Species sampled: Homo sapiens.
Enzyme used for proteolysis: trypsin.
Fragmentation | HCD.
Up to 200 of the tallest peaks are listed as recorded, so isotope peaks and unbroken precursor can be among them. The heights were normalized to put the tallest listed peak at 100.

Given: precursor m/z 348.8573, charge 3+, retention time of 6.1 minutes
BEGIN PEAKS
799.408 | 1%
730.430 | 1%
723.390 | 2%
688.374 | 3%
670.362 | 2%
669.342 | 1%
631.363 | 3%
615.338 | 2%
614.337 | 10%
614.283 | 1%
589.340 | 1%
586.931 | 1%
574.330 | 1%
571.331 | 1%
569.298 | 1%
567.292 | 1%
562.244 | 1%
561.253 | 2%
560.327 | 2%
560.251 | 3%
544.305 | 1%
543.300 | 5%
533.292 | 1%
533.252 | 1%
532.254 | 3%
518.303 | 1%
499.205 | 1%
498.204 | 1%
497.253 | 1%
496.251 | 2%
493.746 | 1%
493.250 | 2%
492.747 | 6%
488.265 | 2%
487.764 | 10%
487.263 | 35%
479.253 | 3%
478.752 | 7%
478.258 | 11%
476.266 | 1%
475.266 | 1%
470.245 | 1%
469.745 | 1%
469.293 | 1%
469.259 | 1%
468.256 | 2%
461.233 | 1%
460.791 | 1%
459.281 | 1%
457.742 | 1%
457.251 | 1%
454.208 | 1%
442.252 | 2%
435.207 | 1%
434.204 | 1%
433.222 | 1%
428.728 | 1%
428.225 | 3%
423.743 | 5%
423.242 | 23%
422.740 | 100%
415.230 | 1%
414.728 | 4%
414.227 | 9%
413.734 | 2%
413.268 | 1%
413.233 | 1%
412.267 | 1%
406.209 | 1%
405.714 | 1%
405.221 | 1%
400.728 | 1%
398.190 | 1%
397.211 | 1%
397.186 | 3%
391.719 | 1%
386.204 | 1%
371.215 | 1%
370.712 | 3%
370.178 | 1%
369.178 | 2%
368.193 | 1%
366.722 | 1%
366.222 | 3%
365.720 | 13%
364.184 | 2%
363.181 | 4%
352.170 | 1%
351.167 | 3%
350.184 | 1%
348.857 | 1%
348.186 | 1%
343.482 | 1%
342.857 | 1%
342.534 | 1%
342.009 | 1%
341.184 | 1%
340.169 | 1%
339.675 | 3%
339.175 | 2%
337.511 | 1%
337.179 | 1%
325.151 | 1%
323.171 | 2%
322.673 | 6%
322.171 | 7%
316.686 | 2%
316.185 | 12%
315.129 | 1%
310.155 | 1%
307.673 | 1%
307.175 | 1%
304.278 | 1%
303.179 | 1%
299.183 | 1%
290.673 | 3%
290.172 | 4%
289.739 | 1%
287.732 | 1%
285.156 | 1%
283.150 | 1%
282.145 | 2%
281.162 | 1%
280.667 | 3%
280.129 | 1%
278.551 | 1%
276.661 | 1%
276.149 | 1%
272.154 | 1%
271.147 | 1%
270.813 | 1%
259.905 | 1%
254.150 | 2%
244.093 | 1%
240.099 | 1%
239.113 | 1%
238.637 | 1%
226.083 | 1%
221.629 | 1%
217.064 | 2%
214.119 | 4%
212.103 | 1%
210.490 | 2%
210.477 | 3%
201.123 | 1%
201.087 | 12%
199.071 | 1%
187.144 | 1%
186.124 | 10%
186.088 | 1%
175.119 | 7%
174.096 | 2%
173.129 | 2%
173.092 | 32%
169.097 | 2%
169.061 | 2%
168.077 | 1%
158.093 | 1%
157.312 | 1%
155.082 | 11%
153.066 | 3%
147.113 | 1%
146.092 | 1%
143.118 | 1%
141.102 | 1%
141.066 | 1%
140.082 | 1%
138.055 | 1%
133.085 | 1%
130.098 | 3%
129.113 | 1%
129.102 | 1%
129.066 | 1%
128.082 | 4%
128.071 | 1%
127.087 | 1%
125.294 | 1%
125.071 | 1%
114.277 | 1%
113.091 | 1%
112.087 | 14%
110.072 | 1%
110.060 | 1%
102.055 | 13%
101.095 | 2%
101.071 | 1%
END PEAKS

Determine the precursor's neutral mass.
Using (m/z − 1.00728) × 3, the mass is 1043.550 Da.

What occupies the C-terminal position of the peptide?
It is arginine (R).

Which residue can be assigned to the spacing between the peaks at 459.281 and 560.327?
The gap is 101.046, which matches threonine (T), residue mass 101.048.

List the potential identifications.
{"AENVATQRR": "99%"}

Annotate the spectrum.
Imm-Q (101.071), Imm-E (102.055), Imm-R-NH3 (112.087), Imm-R-NH3 13C (113.091), Imm-R (129.113), y1-NH3+ (158.093), a2+ (173.092), a2+ 13C (174.096), y1+ (175.119), NV-CO internal (186.124), b2+ (201.087), NV internal (214.119), y3-NH3++ (221.629), EN-H2O internal (226.083), EN internal (244.093), y4-NH3++ (272.154), y4++ (280.667), NVA internal (285.156), y5-NH3++ (307.673), b3+ (315.129), y5++ (316.185), y5++ 13C (316.686), parent-H2O+++ (342.857), parent+++ (348.857), y6++ (365.720), y6++ 13C (366.222), y6++ 13C2 (366.722), NVAT internal (386.204), y7-H2O++ (413.734), y7-NH3++ (414.227), y7-NH3++ 13C (414.728), y7-NH3++ 13C2 (415.230), y7++ (422.740), y7++ 13C (423.242), y7++ 13C2 (423.743), y3-NH3+ (442.252), ATQR internal (457.251), y3+ (459.281), y8-H2O++ (478.258), y8-NH3++ (478.752), y8-NH3++ 13C (479.253), y8++ (487.263), y8++ 13C (487.764), y8++ 13C2 (488.265), y4-NH3+ (543.300), y4-NH3+ 13C (544.305), y4+ (560.327), y5-NH3+ (614.337), y5-NH3+ 13C (615.338), y5+ (631.363), y6+ (730.430)